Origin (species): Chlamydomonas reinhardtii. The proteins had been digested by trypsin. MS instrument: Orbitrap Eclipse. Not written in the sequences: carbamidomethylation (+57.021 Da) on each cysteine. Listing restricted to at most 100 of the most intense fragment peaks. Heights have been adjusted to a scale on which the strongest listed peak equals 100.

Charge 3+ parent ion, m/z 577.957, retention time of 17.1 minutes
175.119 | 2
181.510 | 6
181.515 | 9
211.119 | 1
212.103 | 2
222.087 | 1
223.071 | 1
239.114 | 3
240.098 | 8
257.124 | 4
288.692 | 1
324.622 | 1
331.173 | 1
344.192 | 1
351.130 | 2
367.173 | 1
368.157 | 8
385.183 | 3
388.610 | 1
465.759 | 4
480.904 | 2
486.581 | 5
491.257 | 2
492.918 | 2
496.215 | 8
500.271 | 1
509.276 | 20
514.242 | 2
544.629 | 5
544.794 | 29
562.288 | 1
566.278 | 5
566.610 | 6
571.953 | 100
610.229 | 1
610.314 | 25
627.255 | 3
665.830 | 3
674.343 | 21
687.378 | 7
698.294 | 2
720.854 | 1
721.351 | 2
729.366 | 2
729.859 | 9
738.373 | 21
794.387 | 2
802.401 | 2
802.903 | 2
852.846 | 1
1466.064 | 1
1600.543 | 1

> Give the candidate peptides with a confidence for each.
1) QQQQMASSRPVTSGAR [99%]

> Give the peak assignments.
y1 175.119 | b2-H2O 239.114 | b2-NH3 240.098 | b2 257.124 | int. SSR 331.173 | y7++ 344.192 | b3-H2O 367.173 | b3-NH3 368.157 | b3 385.183 | y9++ 465.759 | y5 491.257 | b4-NH3 496.215 | y10-H2O++ 500.271 | y10++ 509.276 | b9-H2O++ 514.242 | y11++ 544.794 | precursor-H2O+++ 571.953 | y12++ 610.314 | b5-NH3 627.255 | y13-NH3++ 665.830 | y13++ 674.343 | y7 687.378 | b6-NH3 698.294 | y14-H2O++ 729.366 | y14-NH3++ 729.859 | y14++ 738.373 | y15++ 802.401 | y15++ isotope 802.903

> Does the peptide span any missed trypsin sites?
Count: 0.

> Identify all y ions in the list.
y1, y5, y7, y9, y10, y11, y12, y13, y14 and y15.

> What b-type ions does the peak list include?
b2 and b3.

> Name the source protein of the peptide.
Uncharacterized protein (CHLRE_08g366600v5, A0A2K3DH01), residues 1260 to 1275.